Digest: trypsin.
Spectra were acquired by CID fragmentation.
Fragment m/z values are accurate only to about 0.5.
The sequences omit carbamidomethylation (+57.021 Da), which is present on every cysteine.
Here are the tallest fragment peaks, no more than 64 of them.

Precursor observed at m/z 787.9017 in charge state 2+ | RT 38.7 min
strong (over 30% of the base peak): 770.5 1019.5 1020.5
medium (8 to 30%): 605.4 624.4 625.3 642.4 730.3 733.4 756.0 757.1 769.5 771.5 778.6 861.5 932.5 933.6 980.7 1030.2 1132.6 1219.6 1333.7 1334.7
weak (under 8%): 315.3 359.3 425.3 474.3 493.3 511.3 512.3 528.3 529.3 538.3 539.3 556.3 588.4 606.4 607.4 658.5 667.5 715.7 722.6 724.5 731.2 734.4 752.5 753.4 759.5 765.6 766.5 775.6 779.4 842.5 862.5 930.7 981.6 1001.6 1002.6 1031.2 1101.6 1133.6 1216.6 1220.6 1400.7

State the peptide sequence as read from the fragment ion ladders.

Neutral precursor mass: 1573.789 Da, from m/z 787.9017 at charge 2+.

y series, reading in from the C-terminus, initial value water plus a proton (19.018):
y(n) 359.3: +340.3 = a gap, not read here
y(n) 474.3: +115.0 = D
y(n) 605.4: +131.1 = M
y(n) 733.4: +128.0 = K/Q
y(n) 861.5: +128.1 = K/Q
y(n) 932.5: +71.0 = A
y(n) 1019.5: +87.0 = S
y(n) 1132.6: +113.1 = L/I
y(n) 1219.6: +87.0 = S
y(n) 1333.7: +114.1 = N
MH+ minus the last y ion: 241.1 = a gap consistent with K/Q + L/I

The b-ion series, read from the N-terminus, with a start of 1.007 (one proton):
b(n) 556.3: +555.3 = a gap, not read here
b(n) 842.5: +286.2 = a gap, not read here
b(n) 1101.6: +259.1 = a gap consistent with C(+57.02) + V, or K/Q + M
b(n) 1216.6: +115.0 = D
b(n) 1400.7: +184.1 = a gap consistent with A + L/I, or P + S
What remains between the final b ion and the whole peptide (MH+, less water)? 156.1 = R

From these steps alone: (241.1 Da)NSLSA(K/Q)(K/Q)MD(184.1 Da)R. Each L may be isoleucine.

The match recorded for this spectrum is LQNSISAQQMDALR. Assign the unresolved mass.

LQ accounts for the 241.1 gap (calc. 241.143).
AL accounts for the 184.1 gap (calc. 184.121).
The whole peptide comes to 1573.788 Da, against 1573.789 measured.

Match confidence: 99%
Matched peaks:
- 359.3: y3
- 425.3: b4-H2O
- 474.3: y4
- 528.3: a5
- 538.3: b5-H2O
- 556.3: b5
- 588.4: y5-NH3
- 605.4: y5
- 625.3: b6-H2O
- 667.5: y12(2+)
- 733.4: y6
- 734.4: y6 M+1
- 842.5: b8
- 861.5: y7
- 862.5: y7 M+1
- 932.5: y8
- 933.6: y8 M+1
- 1002.6: y9-NH3
- 1019.5: y9
- 1020.5: y9 M+1
- 1101.6: b10
- 1132.6: y10
- 1133.6: y10 M+1
- 1216.6: b11
- 1219.6: y11
- 1220.6: y11 M+1
- 1333.7: y12
- 1334.7: y12 M+1
- 1400.7: b13